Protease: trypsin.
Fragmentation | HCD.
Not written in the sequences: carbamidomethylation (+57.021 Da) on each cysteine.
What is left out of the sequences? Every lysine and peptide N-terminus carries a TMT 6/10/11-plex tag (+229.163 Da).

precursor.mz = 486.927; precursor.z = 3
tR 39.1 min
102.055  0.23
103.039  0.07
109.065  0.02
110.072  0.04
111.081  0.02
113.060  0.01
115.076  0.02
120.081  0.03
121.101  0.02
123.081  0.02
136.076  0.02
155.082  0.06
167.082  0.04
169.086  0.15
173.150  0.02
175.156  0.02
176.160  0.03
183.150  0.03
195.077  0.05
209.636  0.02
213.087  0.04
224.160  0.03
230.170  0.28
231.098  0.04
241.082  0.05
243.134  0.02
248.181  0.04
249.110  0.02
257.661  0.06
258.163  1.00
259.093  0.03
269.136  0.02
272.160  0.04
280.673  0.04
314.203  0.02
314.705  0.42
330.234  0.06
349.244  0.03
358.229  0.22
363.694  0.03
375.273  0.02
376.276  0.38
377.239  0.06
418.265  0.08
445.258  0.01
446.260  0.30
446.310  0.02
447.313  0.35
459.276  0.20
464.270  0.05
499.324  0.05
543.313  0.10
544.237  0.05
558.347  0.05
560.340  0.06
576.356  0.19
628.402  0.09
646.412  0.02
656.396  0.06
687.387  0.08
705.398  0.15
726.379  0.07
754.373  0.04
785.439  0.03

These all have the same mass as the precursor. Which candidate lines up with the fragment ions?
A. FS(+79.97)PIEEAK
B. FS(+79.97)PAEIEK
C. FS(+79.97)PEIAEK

Pick A, FS(+79.97)PIEEAK.

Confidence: firm
Peaks accounted for: y1 +K 376.276 | y2 +A 447.313 | y2^2 224.160 | y3 +E 576.356 | y4 +E 705.398 | b1 +F 377.239 | b2 +S(+79.97) 544.237 | b4 +PI 754.373 | y3-18 558.347 | y4-18 687.387 | b2-98 446.260 | b3-98 543.313 | b4-98 656.396 | b5-98 785.439 | a1 349.244 | a4 726.379 | immonium E 102.055 | immonium F 120.081 | intact tag 230.170